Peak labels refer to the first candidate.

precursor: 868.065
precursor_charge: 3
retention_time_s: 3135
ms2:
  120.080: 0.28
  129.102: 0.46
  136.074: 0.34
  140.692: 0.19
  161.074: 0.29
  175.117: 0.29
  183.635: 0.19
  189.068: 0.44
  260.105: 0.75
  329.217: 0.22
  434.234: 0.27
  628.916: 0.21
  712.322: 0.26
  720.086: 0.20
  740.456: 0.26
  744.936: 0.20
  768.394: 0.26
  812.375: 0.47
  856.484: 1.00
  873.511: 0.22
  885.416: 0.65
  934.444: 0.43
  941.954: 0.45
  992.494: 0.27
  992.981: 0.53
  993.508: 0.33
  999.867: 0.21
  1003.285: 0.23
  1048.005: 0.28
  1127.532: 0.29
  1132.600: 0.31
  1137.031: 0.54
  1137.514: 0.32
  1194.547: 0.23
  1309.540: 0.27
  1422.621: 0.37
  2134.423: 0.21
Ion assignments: b3 260.105, y15 2+ 885.416, y16 2+ 941.954, b2 189.068, y8 934.444, y12 1422.621, y1 175.117, a2 161.074, y19-H2O 2+ 1127.532, y18-NH3 2+ 1048.005, immonium F 120.080, y11 1309.540, y4 434.234, y17 2+ 992.494, y10 1194.547
Proposed peptides:
* GMAAC[Carbamidomethyl]QTLFSILDMEQEKDTGTR (prob. 0.90)
Theoretical neutral mass: 2601.1873 Da
Explained intensity: 44%
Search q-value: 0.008
Observed mass: 2601.173 Da
Stretches of unproven order: G1-M2, A4-Q6, F9-I11, M14-E15, Q16-D19, T20-T22

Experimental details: Peptides were produced with trypsin as the protease. Tandem mass spectra were obtained on Orbitrap Exploris 480 by means of HCD fragmentation.